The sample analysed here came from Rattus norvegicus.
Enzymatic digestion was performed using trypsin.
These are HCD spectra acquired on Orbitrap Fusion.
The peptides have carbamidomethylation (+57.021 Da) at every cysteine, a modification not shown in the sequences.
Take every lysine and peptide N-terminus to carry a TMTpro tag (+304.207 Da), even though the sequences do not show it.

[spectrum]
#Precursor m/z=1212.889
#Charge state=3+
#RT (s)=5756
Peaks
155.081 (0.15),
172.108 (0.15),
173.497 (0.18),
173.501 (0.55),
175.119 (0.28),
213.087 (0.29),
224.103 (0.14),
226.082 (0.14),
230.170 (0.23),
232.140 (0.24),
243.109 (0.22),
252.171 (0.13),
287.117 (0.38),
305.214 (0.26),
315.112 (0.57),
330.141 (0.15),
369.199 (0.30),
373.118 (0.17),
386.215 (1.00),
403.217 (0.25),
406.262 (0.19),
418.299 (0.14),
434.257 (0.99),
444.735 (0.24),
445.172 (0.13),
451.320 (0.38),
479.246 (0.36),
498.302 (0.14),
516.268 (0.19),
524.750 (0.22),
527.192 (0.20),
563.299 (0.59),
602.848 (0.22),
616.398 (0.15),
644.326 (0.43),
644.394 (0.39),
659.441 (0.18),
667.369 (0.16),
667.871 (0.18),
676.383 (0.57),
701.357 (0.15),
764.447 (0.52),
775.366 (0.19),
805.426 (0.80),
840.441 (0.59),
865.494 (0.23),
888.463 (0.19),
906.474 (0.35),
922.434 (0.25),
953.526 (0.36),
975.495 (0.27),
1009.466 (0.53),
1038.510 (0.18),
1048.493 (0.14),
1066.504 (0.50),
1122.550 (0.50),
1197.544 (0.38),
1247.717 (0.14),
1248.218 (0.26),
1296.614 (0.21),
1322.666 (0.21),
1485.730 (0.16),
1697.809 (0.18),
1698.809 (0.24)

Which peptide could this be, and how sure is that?
EELETCMVNQSPGCPDYSILSFMGAFHGR
Reliability: confident

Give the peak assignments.
434.257 (b1+) | 805.426 (b4+) | 563.299 (b2+) | 676.383 (b3+) | 315.112 (int PGC) | 1009.466 (y9+) | 1066.504 (b6+) | 1122.550 (y10+) | 644.326 (y6+) | 1197.544 (b7+) | 906.474 (b5+) | 369.199 (y3+) | 213.087 (int PD) | 175.119 (y1+) | 305.214 (whole tag) | 922.434 (y8+) | 1698.809 (y15+ isotope) | 232.140 (y2+) | 243.109 (int NQ) | 1296.614 (b8+) | 1322.666 (y12+) | 527.192 (int PGCPD) | 406.262 (a1+) | 888.463 (b5-H2O+) | 516.268 (y4+) | 775.366 (y7+) | 1697.809 (y15+) | 1038.510 (a6+) | 373.118 (int CPD) | 1485.730 (y13+) | 155.081 (int PG) | 330.141 (int NQS) | 1048.493 (b6-H2O+)

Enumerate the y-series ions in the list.
y1, y2, y3, y4, y6, y7, y8, y9, y10, y12, y13 and y15.